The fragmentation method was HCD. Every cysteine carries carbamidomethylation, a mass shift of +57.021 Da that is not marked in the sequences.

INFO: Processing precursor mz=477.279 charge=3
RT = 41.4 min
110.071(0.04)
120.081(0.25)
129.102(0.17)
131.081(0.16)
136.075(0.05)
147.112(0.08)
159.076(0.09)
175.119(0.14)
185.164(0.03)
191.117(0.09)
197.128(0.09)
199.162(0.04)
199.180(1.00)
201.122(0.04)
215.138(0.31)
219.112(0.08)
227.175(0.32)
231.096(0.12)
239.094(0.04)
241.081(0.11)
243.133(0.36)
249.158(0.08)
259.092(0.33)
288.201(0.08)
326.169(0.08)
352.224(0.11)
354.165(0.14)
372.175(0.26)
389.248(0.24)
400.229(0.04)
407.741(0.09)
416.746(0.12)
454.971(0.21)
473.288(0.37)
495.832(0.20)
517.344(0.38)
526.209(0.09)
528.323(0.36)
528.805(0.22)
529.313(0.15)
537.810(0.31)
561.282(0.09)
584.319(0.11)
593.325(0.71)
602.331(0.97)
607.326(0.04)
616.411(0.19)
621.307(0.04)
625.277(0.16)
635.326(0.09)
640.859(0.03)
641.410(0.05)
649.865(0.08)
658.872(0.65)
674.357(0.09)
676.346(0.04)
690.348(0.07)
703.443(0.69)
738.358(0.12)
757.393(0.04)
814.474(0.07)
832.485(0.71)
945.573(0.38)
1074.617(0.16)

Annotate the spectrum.
199.180  a(2)
227.175  b(2)
352.224  y(6)(2+)
389.248  y(3)
407.741  y(7)-18(2+)
416.746  y(7)(2+)
473.288  y(8)(2+)
517.344  y(4)
528.805  y(9)-18(2+)
537.810  y(9)(2+)
593.325  y(10)-18(2+)
602.331  y(10)(2+)
616.411  y(5)
640.859  b(11)-18(2+)
649.865  b(11)(2+)
658.872  y(11)(2+)
703.443  y(6)
814.474  y(7)-18
832.485  y(7)
945.573  y(8)
1074.617  y(9)

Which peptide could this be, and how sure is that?
ILEEIESVKEKL
Confidence in the match: strong
Next best: n/a

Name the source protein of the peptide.
POTE ankyrin domain family member B2 (POTEB2, H3BUK9), residues 517 to 528 (not unique: other genes encoding it, 2).